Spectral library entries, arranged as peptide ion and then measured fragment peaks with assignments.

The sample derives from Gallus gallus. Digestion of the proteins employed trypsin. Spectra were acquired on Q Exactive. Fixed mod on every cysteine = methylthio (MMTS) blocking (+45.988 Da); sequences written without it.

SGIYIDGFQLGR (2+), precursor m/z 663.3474
101.071 17 imm(Q)
104.053 21
110.072 27
120.081 47 imm(F)
129.096 26
130.081 14
136.076 97 imm(Y)
145.081 9
147.113 20
157.131 83
169.108 17
173.122 47
175.116 38
183.113 11
185.132 41
197.129 11
199.167 37
201.118 42
213.138 10
215.128 9
227.163 28
229.119 15
232.138 11 y2
235.107 9
239.116 14
243.114 20
249.149 44
251.128 11
258.145 60 b3
261.130 10
263.104 9
277.129 33
297.145 14
311.164 10
326.181 10
372.191 10
421.228 15
427.229 10
463.213 10
517.332 17
525.301 9
549.807 10
558.316 13
630.418 13
666.850 30
671.399 13
677.371 77 y6
701.453 12
779.897 33
784.497 11
792.401 100 y7
802.506 52
838.333 12
899.514 24
901.576 32
905.485 69 y8
941.469 16
972.612 13
1027.558 15
1054.550 13
1068.548 56 y9
1098.606 32
1126.592 10
1143.671 19
Probability: 99%